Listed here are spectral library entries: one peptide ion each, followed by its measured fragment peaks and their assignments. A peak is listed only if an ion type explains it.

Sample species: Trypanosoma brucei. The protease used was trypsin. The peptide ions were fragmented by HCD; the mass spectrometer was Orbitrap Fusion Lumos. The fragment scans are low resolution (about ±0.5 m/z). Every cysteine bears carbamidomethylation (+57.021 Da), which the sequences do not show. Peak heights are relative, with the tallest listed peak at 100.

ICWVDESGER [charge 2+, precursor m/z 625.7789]
157.19 ... 9 = y1-H2O
159.09 ... 22 = imm W
175.21 ... 16 = y1
246.17 ... 15 = a2
256.17 ... 4 = b2-H2O
274.16 ... 42 = b2
347.13 ... 11 = y6^2+
361.23 ... 6 = y3
431.26 ... 4 = y4-NH3
448.26 ... 21 = y4
460.21 ... 5 = b3
560.43 ... 8 = y9-H2O^2+ or y5-NH3
577.33 ... 38 = y5
578.33 ... 8 = y5 M+1
675.33 ... 4 = y6-NH3
692.33 ... 52 = y6
693.33 ... 15 = y6 M+1
791.45 ... 61 = y7
792.42 ... 21 = y7 M+1
960.48 ... 4 = y8-NH3
977.55 ... 100 = y8
978.50 ... 51 = y8 M+1
1137.59 ... 16 = y9
1138.53 ... 10 = y9 M+1
Estimated probability: 0.99

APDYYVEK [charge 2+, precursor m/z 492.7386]
129.08 ... 46 = y1-H2O
136.10 ... 40 = imm Y
141.15 ... 50 = a2
147.15 ... 40 = y1
169.11 ... 22 = b2
276.16 ... 41 = y2
375.20 ... 60 = y3
429.15 ... 29 = b4-H2O
447.24 ... 21 = b4
457.22 ... 100 = y7^2+
538.27 ... 27 = y4
701.42 ... 51 = y5
816.41 ... 87 = y6
817.42 ... 37 = y6 M+1
Estimated probability: 0.99